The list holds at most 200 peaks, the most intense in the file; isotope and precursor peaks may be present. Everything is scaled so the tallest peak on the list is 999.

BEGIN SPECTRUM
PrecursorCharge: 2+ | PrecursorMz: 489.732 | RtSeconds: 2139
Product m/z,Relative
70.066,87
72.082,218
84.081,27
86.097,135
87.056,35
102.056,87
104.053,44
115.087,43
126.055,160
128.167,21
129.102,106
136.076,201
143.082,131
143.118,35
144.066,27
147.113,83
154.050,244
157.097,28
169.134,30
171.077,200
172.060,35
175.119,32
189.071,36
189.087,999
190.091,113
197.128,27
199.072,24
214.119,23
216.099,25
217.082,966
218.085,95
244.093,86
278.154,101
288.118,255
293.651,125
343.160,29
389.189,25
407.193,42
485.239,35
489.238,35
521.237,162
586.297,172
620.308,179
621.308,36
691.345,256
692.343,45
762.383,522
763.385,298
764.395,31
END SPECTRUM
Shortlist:
1. SEAAVNEMK (99%)
Modified residues: none
Elemental formula: C39H67N11O16S
Monoisotopic mass: 977.4488 Da
Explained intensity: 75%
Measured neutral mass: 977.449 Da
Order not shown by the fragments: S1-E2
Assignments: 189.09 a2; 217.08 b2; 762.38 y7; 763.39 y7 M+1; 691.35 y6; 288.12 b3; 72.08 imm(V); 620.31 y5; 521.24 y4; 143.08 internal AA; 190.09 a2 M+1; 129.10 y1-H2O; 278.15 y2; 218.09 b2 M+1; 102.06 imm(E); 244.09 internal NE; 147.11 y1; 692.34 y6 M+1; 104.05 imm(M); 115.09 internal AA-CO; 407.19 y3; 621.31 y5 M+1; 87.06 imm(N); 764.40 y7 M+2; 343.16 internal VNE; 84.08 imm(K-NH3); 216.10 internal NE-CO; 389.19 y3-H2O; 199.07 b2-H2O; 214.12 internal VN

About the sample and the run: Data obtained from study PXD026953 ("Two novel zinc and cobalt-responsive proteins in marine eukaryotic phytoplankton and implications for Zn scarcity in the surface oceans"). Digestion was done with trypsin. Analysis was carried out on Q Exactive.